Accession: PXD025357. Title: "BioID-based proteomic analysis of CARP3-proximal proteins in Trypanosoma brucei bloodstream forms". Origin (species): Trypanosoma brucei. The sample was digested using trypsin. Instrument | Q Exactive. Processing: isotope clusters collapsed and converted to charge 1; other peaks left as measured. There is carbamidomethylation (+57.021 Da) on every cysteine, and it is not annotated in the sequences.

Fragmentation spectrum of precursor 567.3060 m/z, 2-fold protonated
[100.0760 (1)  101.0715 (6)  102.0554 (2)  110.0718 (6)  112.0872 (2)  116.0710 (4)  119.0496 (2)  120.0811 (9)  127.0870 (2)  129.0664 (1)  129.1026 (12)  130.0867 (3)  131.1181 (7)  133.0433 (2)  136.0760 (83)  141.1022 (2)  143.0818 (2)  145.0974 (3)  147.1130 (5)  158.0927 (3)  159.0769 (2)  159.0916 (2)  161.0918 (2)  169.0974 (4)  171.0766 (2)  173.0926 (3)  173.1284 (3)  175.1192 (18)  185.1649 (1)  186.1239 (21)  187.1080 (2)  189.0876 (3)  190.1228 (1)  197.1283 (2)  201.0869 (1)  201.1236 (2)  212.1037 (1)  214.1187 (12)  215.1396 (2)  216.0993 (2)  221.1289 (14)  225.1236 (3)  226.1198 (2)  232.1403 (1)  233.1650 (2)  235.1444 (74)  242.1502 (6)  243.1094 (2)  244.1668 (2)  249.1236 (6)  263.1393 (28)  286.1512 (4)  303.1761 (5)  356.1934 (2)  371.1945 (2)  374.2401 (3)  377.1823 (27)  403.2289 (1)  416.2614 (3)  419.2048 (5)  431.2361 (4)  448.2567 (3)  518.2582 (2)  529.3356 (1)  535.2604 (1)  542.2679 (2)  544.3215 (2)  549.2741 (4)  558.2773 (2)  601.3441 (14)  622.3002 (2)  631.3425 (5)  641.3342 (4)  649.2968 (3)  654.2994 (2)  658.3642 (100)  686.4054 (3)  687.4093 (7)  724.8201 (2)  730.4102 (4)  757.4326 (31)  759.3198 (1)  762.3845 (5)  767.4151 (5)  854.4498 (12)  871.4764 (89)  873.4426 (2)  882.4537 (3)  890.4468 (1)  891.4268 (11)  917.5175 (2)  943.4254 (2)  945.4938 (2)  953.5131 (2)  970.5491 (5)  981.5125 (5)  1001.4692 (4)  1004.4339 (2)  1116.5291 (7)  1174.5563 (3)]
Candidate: YVNVGGQLQR (secure)
Modified residues: none
Formula: C49H80N16O15
Calculated mass: 1132.5989 Da
Precursor error: -1.3 ppm
Matched intensity: 70%
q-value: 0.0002
Source protein: Calcium channel protein, putative (Tb10.70.4750, Q38BV7)
Protein positions: 1393-1402
Organism: Trypanosoma brucei
Annotation:
175.1192 → y1
303.1761 → y2
416.2614 → y3
544.3215 → y4
601.3441 → y5
658.3642 → y6
757.4326 → y7
871.4764 → y8
970.5491 → y9
263.1393 → b2
377.1823 → b3
158.0927 → y1-NH3
286.1512 → y2-NH3
641.3342 → y6-NH3
854.4498 → y8-NH3
953.5131 → y9-NH3
235.1444 → a2
186.1239 → internal-VN-CO
214.1187 → internal-VN
242.1502 → internal-QL
243.1094 → internal-GGQ
356.1934 → internal-GGQL
101.0715 → imm(Q)
112.0872 → imm(R-NH3)
136.0760 → imm(Y)